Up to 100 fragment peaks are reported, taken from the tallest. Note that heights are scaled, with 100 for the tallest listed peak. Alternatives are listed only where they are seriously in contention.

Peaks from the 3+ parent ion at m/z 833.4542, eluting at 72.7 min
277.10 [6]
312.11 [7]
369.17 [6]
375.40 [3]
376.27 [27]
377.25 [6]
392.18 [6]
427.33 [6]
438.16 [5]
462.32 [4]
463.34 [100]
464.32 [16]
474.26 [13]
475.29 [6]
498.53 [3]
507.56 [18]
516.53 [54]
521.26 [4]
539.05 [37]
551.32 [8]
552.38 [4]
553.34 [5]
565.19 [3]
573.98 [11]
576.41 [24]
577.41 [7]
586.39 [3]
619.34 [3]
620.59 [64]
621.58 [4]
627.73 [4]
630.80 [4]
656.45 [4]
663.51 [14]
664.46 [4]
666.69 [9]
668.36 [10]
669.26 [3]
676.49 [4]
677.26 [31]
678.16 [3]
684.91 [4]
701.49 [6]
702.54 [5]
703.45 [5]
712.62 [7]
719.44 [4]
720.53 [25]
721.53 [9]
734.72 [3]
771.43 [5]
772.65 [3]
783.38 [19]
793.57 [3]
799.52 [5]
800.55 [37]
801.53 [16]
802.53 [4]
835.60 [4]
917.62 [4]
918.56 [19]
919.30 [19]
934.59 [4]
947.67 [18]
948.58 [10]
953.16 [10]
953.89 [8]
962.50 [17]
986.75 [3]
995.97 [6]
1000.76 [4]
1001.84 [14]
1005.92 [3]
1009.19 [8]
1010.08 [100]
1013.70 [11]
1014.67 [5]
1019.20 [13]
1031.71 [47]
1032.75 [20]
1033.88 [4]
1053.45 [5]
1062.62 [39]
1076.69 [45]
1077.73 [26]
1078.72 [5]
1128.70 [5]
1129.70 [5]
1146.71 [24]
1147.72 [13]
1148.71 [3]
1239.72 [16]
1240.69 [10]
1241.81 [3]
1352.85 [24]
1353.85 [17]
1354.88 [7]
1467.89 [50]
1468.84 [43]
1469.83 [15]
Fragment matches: y(1) at 376.27, y(2) at 463.34, y(3) at 576.41, y(4) at 663.51, y(5) at 720.53, y(6) at 835.60, y(7) at 934.59, y(8) at 1031.71, y(8)^2+ at 516.53, y(9) at 1146.71, y(9)^2+ at 573.98, b(4) at 586.39, b(5) at 701.49, b(6) at 800.55, b(7) at 947.67, b(8) at 1076.69, b(8)^2+ at 539.05, b(9) at 1239.72, b(9)^2+ at 620.59, b(10) at 1352.85, b(10)^2+ at 677.26, b(11) at 1467.89, b(12)^2+ at 783.38, b(15)^2+ at 918.56, y(7)-17 at 917.62, y(8)-18 at 1013.70, y(9)-18 at 1128.70, b(16)-18^2+ at 953.16, y(1) M+1 at 377.25, y(2) M+1 at 464.32, y(3) M+1 at 577.41, y(4) M+1 at 664.46, y(5) M+1 at 721.53, b(6) M+1 at 801.53, b(7) M+1 at 948.58, y(8) M+1 at 1032.75, b(8) M+1 at 1077.73, y(9) M+1 at 1147.72, b(9) M+1 at 1240.69, b(10) M+1 at 1353.85, b(11) M+1 at 1468.84
Proposed sequence: [+229.1629]-IATADVFEYLDPVDGSISK[+229.1629] [confident, 99%]
Chemical formula: C108[13C]8H182N22[15N]2O36
Mass error: +2.0 ppm
Bond coverage: 15 of 18
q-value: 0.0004
Source protein: UTP--glucose-1-phosphate uridylyltransferase (PECAL_5P06530, A0A8J2STQ1)
Protein positions: 963-981
Stretches of unproven order: I1-A4

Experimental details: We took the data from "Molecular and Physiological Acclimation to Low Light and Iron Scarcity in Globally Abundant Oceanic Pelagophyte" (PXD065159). Sample from Pelagomonas calceolata. Recorded for this sample: strain: CCMP1756; material: cells; medium: Aquil synthetic seawater; mixed conditions: iron replete, deplete and resupply at high and low light, day and night, plus pooled reference; fraction: 9. Enzyme used for proteolysis: trypsin. Measured on LTQ Orbitrap Velos (CID). MS2 resolution: low (0.5 m/z tolerance).